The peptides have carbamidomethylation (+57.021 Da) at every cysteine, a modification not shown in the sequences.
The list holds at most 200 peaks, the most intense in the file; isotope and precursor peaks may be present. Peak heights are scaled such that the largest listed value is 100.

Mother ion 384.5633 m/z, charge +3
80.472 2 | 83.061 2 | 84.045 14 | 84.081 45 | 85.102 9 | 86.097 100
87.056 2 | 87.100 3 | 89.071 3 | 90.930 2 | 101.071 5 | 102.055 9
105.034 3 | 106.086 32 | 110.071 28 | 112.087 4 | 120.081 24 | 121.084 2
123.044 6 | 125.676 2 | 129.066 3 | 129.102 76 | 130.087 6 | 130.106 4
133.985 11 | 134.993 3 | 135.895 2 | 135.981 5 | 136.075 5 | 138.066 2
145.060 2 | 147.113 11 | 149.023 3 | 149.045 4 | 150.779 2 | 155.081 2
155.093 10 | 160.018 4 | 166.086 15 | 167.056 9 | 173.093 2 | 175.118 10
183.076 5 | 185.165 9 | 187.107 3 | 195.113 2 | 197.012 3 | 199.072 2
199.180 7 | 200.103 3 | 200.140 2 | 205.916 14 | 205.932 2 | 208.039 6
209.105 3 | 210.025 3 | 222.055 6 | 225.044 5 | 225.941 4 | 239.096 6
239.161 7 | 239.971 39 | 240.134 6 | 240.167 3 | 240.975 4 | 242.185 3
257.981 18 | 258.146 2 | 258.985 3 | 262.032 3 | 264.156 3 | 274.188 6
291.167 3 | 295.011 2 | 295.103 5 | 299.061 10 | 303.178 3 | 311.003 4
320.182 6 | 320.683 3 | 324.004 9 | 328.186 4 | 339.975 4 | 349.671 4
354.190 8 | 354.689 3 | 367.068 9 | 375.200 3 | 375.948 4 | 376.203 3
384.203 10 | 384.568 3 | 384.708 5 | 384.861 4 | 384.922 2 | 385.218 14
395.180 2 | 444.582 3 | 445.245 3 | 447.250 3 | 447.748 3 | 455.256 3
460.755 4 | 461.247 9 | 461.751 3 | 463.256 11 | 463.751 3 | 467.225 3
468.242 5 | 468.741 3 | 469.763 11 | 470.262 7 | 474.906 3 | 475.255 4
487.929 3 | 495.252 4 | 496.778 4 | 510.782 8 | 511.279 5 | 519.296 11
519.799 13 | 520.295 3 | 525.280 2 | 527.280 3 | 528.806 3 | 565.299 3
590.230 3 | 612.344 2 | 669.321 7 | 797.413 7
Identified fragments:
147.113  y1 +K
291.167  y3 +SG
495.252  y5 +GF
669.321  y7 +SS
797.413  y8 +K
463.256  y9^2 +K
519.799  y10^2 +I
242.185  b4^2
129.102  y1-18
130.087  y1-17
187.107  y2-17
199.180  a2
84.081  imm K-17
86.097  imm L/I
120.081  imm F
87.100  imm L/I iso1
121.084  imm F iso1
130.106  y1-18 iso1
Interpretation: IIKKSSGFSGK
Probability: 0.99
PTMs: none | Chemical formula: C52H90N14O15 | Error: -2.5 ppm | Share of listed intensity explained: 34% | Bonds covered: 7 of 10

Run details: The study's record names Homo sapiens and Mus musculus. Proteins were digested with trypsin. MS instrument: Q Exactive.